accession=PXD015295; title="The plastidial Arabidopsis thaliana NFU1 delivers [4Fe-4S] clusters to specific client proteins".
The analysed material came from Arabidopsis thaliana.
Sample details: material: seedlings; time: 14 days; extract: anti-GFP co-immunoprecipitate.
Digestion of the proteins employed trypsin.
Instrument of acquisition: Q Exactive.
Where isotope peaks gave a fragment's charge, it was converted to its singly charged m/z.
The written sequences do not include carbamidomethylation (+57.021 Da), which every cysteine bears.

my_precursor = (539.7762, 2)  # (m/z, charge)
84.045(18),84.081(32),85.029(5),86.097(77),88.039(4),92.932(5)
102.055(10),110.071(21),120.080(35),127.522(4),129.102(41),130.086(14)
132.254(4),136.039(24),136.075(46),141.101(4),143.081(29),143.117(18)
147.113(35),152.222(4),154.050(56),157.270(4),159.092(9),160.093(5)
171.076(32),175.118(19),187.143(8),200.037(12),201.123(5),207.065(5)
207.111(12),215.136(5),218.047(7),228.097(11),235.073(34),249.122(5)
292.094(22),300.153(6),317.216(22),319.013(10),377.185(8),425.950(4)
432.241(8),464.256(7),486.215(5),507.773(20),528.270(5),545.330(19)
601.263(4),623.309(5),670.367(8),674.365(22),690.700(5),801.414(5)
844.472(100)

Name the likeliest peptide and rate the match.
* SM(+15.99)GLELDAVK (very strong, 99%)

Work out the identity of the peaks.
84.045 -> Imm-E-H2O | 84.081 -> Imm-K-NH3 | 86.097 -> Imm-L/I | 88.039 -> Imm-D | 102.055 -> Imm-E | 129.102 -> y1-H2O+ | 130.086 -> y1-NH3+ | 147.113 -> y1+ | 171.076 -> b2-CH4SO+ | 228.097 -> b3-CH4SO+ | 235.073 -> b2+ | 292.094 -> b3+ | 300.153 -> int GLE | 317.216 -> y3+ | 432.241 -> y4+ | 507.773 -> precursor-CH4SO++ | 545.330 -> y5+ | 674.365 -> y6+ | 844.472 -> y8+

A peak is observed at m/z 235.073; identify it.
The ion observed at m/z 235.073 is b2+. It represents the first 2 residues (SM), charge 1+.